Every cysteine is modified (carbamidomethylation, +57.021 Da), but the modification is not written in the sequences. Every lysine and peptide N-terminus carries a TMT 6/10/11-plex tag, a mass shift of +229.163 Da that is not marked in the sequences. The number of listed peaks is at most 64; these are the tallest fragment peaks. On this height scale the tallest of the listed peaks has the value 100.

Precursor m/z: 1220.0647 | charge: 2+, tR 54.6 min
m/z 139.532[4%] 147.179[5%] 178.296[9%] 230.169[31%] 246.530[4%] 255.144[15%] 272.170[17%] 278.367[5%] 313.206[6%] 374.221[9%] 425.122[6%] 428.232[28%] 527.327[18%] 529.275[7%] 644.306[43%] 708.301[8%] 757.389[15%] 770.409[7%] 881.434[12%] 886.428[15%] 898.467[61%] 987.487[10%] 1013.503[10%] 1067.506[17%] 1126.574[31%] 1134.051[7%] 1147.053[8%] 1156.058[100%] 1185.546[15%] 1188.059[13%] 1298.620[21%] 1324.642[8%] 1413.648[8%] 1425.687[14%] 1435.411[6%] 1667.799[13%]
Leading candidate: M[+15.9949]DTDLETM[+15.9949]DLDQGGEALAPR
ID confidence: good, 90%
Alternatives: n/a
Molecular formula: C96[13C]4H164N25[15N]O40S2
Monoisotopic mass: 2438.1144 Da
Error: +0.2 ppm
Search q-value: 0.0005
Fragment annotation: [(898.467, "y9+"), (644.306, "b4-CH4SO+"), (1126.574, "y11+"), (230.169, "intact tag"), (428.232, "b2-CH4SO+"), (527.327, "y5+"), (272.170, "y2+"), (886.428, "b6-CH4SO+"), (757.389, "b5-CH4SO+"), (255.144, "y2-NH3+"), (1425.687, "y14-CH4SO+"), (1188.059, "precursor-CH4SO++"), (881.434, "y9-NH3+"), (1013.503, "y10+"), (708.301, "b4+"), (1324.642, "y13-CH4SO+"), (529.275, "b3-CH4SO+"), (770.409, "y8+")]

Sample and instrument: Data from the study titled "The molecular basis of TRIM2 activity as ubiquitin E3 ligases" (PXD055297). The study covers Homo sapiens and Mus musculus. Sample details: method: TMT isobaric labelling, high pH reversed-phase fractionation, nanoLC-MS/MS DDA; fraction: fraction 3. Protease used: trypsin. Note that fragmentation was by HCD.